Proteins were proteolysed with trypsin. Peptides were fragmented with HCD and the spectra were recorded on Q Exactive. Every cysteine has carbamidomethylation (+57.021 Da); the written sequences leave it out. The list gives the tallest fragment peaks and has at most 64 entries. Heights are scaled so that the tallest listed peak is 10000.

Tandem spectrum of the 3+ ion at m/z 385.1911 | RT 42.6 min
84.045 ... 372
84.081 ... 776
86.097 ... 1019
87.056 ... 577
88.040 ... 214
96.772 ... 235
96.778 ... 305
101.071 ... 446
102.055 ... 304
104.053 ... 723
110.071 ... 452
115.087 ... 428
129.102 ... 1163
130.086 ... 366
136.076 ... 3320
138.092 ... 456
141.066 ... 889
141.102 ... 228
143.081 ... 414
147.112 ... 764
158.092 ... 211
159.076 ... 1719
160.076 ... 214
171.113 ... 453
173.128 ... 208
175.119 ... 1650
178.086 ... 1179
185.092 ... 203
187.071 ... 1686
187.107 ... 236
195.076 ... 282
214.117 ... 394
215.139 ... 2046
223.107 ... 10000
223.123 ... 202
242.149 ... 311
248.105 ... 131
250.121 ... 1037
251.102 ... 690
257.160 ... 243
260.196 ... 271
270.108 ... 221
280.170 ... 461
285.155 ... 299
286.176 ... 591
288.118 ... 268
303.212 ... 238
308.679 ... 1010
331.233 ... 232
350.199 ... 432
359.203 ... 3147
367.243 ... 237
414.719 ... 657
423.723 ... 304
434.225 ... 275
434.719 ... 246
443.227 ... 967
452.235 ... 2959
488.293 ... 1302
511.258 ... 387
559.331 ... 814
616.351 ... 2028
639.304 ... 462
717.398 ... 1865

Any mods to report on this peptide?
No, none.

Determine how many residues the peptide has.
It has 11 residues.

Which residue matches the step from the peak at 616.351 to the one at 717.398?
The peaks are 101.047 apart, matching threonine (T) with residue mass 101.048.

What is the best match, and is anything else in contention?
1. SYGETGAGQKR | confident, 99%

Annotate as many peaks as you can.
Imm-E-H2O at 84.045 | Imm-K-NH3 at 84.081 | Imm-Q at 101.071 | Imm-E at 102.055 | Imm-Y at 136.076 | int TG-H2O at 141.066 | y1-NH3 at 158.092 | int TG at 159.076 | y1 at 175.119 | int GE at 187.071 | a2 at 223.107 | b2 at 251.102 | int QK at 257.160 | int GET-H2O at 270.108 | y5++ at 280.170 | int GET at 288.118 | y2 at 303.212 | y6++ at 308.679 | y7-H2O++ at 350.199 | y7++ at 359.203 | y8-H2O++ at 414.719 | y8++ at 423.723 | y9-H2O++ at 443.227 | y9++ at 452.235 | y4 at 488.293 | y5 at 559.331 | y6 at 616.351 | y7 at 717.398

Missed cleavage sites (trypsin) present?
1, on the C-terminal side of K10.